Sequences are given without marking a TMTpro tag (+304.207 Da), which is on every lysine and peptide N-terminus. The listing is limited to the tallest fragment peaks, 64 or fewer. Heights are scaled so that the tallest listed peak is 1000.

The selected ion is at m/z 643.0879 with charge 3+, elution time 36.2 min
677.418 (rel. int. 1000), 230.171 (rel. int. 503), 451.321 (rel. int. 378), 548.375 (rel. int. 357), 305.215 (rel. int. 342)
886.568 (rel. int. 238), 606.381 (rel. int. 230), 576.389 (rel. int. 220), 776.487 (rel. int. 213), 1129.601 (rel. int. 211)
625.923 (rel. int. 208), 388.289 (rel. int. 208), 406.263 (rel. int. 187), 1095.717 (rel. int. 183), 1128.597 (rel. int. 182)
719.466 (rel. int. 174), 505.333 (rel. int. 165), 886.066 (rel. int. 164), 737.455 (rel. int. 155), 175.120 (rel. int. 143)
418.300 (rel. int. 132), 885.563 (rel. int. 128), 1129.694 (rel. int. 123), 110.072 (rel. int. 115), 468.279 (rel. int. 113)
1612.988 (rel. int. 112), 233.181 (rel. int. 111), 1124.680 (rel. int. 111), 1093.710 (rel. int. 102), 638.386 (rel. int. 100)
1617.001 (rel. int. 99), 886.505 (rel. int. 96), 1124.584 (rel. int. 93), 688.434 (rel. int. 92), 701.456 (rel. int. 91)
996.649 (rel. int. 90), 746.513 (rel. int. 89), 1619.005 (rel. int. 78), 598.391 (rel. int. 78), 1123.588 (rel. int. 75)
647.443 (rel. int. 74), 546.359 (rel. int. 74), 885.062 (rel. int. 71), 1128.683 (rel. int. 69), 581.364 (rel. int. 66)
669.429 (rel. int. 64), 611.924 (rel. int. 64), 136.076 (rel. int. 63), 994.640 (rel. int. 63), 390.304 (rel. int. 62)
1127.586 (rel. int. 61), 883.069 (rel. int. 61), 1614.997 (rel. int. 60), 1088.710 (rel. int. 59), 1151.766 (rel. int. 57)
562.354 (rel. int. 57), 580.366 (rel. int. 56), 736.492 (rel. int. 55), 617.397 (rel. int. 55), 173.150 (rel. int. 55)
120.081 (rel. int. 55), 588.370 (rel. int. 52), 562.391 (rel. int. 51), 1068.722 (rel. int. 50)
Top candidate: TVTIKVPEK (99%)
Modifications: only the fixed ones
Chemical formula: C70[13C]21H158N14[15N]6O23
Theoretical neutral mass: 1926.2335 Da
Error: +4.3 ppm
Cleavages seen: 8 of 8
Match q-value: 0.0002
Protein match: Aldehyde dehydrogenase X, mitochondrial (Aldh1b1, Q9CZS1)
Residues: 509-517
Protein's organism: Mus musculus
Neutral mass: 1926.242 Da
Stretches of unproven order: none
Peak labels:
677.418  y3
451.321  y1
305.215  tag ion
606.381  b3
576.389  b5 2+
776.487  y4
625.923  b6 2+
406.263  b1
719.466  b4
505.333  b2
701.456  b4-H2O
746.513  VTIK internal
647.443  TIK internal
1151.766  b5
562.354  y2-H2O
580.366  y2
588.370  b3-H2O

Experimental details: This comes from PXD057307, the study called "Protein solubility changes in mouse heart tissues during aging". The specimen is from Mus musculus. The study examines how protein solubility changes in mouse heart tissue with aging, profiling soluble and insoluble protein fractions. Samples from different ages were labeled with 18-plex TMT, pooled and fractionated, so each run holds all conditions. The proteins were cleaved with trypsin. Fragmentation was carried out by HCD, with Q Exactive HF as the instrument.